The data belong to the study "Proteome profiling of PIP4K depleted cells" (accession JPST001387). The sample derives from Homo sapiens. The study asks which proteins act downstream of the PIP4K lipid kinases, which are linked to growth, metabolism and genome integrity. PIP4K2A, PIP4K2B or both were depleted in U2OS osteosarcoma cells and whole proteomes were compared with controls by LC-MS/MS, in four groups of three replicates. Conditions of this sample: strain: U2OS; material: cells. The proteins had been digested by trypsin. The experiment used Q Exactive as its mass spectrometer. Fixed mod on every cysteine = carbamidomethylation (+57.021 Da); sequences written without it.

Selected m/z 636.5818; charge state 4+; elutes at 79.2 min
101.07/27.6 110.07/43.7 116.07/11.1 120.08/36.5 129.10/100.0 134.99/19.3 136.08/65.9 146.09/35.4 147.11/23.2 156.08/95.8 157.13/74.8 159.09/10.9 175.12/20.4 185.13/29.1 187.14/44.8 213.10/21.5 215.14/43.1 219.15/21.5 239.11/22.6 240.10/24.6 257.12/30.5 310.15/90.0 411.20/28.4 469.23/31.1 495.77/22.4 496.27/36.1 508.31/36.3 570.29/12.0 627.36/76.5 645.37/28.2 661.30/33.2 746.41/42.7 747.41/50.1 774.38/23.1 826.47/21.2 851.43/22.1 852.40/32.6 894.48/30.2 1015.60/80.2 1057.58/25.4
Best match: ALSDHHIYLEGTLLKPNMVTPGH
How sure: fairly high, 90%
PTMs: none | Error: -0.8 ppm | Matched intensity: 36% | Protein's organism: Homo sapiens | Stretches of unproven order: A1-L2, S3-H6, I7-Y8, L9-K15, P16-V19
Annotated peaks: imm. H (110.07) | imm. Y (136.08) | y1 (156.08) | a2 (157.13) | b2 (185.13) | y2 (213.10) | y3 (310.15) | y4 (411.20) | b8++ (469.23) | b6 (661.30) | y8 (852.40)